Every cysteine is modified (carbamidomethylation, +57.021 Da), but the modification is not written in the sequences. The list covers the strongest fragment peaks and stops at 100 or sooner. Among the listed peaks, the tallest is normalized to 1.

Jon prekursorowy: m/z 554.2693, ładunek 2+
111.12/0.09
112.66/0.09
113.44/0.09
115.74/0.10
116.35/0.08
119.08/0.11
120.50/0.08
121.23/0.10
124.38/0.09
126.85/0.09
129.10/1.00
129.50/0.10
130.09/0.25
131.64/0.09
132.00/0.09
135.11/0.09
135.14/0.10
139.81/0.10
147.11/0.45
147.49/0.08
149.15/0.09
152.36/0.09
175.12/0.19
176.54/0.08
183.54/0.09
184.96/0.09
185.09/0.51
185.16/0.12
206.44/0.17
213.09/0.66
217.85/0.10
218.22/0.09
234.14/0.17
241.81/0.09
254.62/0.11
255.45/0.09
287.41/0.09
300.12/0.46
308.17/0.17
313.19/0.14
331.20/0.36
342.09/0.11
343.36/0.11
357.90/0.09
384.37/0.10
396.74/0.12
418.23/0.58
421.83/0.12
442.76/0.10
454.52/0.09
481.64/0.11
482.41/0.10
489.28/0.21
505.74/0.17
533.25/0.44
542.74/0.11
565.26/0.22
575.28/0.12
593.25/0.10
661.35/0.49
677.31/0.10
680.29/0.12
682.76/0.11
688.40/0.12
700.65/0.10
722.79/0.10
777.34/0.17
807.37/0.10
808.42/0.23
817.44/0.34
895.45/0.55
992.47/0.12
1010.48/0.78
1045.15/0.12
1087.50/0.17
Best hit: PDSFKDSPSK, 0.99
Modifications: none; Chemical formula: C48H74N12O18; Monoisotopic mass: 1106.5244 Da; Precursor mass error: -0.3 ppm; Share of listed intensity explained: 55%; Backbone bonds with an ion: 9 of 9; From protein: Stomatin (STOM, P27105); Location: 16-25; Organism: Homo sapiens; Residues whose order the peaks leave open: none
Peak annotations: y1-H2O at 129.10 | y9 at 1010.48 | b2 at 213.09 | y4 at 418.23 | y8 at 895.45 | a2 at 185.09 | y6 at 661.35 | b3 at 300.12 | y1 at 147.11 | y5 at 533.25 | y3 at 331.20 | y1-NH3 at 130.09 | y7 at 808.42 | b7 at 777.34 | y9^2 at 505.74 | y2 at 234.14 | y3-H2O at 313.19 | b5 at 575.28 | y9-H2O at 992.47

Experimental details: The sample is from Homo sapiens. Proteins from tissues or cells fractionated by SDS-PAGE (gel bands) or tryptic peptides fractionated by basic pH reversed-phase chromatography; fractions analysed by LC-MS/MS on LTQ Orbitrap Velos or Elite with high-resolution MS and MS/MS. How were the ions fragmented? By HCD.